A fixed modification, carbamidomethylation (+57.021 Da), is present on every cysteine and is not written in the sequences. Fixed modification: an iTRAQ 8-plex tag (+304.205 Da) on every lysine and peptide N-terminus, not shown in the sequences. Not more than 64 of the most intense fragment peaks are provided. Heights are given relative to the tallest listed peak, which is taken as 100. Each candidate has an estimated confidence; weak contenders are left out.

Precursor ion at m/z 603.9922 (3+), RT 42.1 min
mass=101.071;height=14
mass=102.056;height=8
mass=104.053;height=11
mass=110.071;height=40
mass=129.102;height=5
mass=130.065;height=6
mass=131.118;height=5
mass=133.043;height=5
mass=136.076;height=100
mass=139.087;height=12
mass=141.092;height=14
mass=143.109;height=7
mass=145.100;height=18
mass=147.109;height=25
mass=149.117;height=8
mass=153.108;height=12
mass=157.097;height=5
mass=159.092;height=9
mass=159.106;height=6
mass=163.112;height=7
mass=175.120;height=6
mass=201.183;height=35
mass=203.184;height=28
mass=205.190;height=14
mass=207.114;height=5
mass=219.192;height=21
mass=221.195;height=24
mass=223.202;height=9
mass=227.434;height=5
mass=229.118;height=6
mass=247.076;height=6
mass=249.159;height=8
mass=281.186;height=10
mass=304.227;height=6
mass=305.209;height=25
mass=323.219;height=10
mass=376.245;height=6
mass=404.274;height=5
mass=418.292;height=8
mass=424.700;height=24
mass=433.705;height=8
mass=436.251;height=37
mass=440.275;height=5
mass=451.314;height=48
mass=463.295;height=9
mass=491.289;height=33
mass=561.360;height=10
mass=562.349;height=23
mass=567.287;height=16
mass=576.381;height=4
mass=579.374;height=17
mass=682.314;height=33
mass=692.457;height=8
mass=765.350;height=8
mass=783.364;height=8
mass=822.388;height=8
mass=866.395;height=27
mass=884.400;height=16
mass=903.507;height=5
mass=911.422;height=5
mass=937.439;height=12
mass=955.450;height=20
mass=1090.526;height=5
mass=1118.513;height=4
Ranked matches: {"MMDTTAYLQK": "very strong, 99%"}
PTMs: only the fixed ones
Chemical formula: C65[13C]14H132N18[15N]2O23S2
Monoisotopic mass: 1808.9626 Da
Precursor mass error: -4.3 ppm
Explained intensity: 46%
Precursor neutral mass: 1808.955 Da
Stretches of unproven order: none
Fragment matches:
- 101.07: immonium Q
- 104.05: immonium M
- 136.08: immonium Y
- 305.21: cleaved tag
- 436.25: b1
- 451.31: y1
- 561.36: y2-H2O
- 562.35: y2-NH3
- 567.29: b2
- 579.37: y2
- 682.31: b3
- 692.46: y3
- 765.35: b4-H2O
- 783.36: b4
- 866.40: b5-H2O
- 884.40: b5
- 937.44: b6-H2O
- 955.45: b6
- 1118.51: b7

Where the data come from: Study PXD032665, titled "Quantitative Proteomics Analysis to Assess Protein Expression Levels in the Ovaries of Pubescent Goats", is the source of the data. Organism: Capra hircus. Sample details: strain: Anhui white goat; material: ovary; itraq mix: prepubertal and pubertal ovaries. The proteins underwent trypsin digestion. MS instrument: Q Exactive HF.